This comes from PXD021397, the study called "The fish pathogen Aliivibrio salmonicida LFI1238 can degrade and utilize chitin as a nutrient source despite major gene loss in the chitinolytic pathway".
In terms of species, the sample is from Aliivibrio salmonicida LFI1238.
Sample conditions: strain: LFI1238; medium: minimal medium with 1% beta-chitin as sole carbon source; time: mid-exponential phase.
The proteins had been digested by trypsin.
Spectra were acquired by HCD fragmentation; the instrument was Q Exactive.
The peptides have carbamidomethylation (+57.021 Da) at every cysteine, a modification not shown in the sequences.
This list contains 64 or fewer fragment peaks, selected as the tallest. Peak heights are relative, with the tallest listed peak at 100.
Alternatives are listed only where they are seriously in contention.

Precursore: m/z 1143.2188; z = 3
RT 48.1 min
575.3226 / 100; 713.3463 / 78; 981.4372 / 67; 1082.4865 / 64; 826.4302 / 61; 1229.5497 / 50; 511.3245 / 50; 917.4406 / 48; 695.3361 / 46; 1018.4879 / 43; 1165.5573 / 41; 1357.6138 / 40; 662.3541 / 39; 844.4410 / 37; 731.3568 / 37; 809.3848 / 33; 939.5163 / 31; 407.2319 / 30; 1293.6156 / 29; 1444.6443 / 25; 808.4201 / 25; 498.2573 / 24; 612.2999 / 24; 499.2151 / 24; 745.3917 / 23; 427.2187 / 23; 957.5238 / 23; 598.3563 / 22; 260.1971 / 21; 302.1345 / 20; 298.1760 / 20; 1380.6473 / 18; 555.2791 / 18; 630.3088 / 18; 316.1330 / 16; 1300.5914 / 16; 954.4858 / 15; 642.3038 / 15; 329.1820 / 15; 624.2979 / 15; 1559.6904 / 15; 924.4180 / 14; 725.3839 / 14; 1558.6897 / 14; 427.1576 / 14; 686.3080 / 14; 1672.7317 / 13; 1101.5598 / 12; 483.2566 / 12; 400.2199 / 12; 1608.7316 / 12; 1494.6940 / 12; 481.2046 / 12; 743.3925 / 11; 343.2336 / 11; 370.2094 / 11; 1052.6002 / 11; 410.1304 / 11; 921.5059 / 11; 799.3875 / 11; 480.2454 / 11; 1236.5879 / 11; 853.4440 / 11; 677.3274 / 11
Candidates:
1. TLTEAGSAIILGAQNSDLNNSGAFTGDM(+15.99)SPAM(+15.99)LK 99%
Mods: oxidation on M28 and oxidation on M32
Precursor error: +1.8 ppm
Intensity explained: 80%
Bond coverage: 17 of 33
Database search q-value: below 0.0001
Protein: Triosephosphate isomerase (tpiA, B6EPI8)
Taxon: Aliivibrio salmonicida
Neutral mass: 3426.635 Da
Order taken from the database: T1-A8, L11-L18, P30-A31, L33-K34
Fragment annotation: 260.1971 (y2), 407.2319 (y3), 575.3226 (y5), 662.3541 (y6), 809.3848 (y7), 924.4180 (y8), 981.4372 (y9), 1082.4865 (y10), 1229.5497 (y11), 1300.5914 (y12), 1357.6138 (y13), 1444.6443 (y14), 1558.6897 (y15), 1672.7317 (y16), 731.3568 (b8), 844.4410 (b9), 957.5238 (b10), 343.2336 (y3-CH4SO), 511.3245 (y5-CH4SO), 598.3563 (y6-CH4SO), 745.3917 (y7-CH4SO), 917.4406 (y9-CH4SO), 1018.4879 (y10-CH4SO), 1165.5573 (y11-CH4SO), 1236.5879 (y12-CH4SO), 1293.6156 (y13-CH4SO), 1380.6473 (y14-CH4SO), 1494.6940 (y15-CH4SO), 1608.7316 (y16-CH4SO), 298.1760 (b3-H2O), 427.2187 (b4-H2O), 498.2573 (b5-H2O), 555.2791 (b6-H2O), 642.3038 (b7-H2O), 713.3463 (b8-H2O), 826.4302 (b9-H2O), 939.5163 (b10-H2O), 1052.6002 (b11-H2O), 302.1345 (int TEA), 316.1330 (int PAM(+15.99)), 329.1820 (int GSAI), 370.2094 (int LGAQ), 1559.6904 (y15 isotope)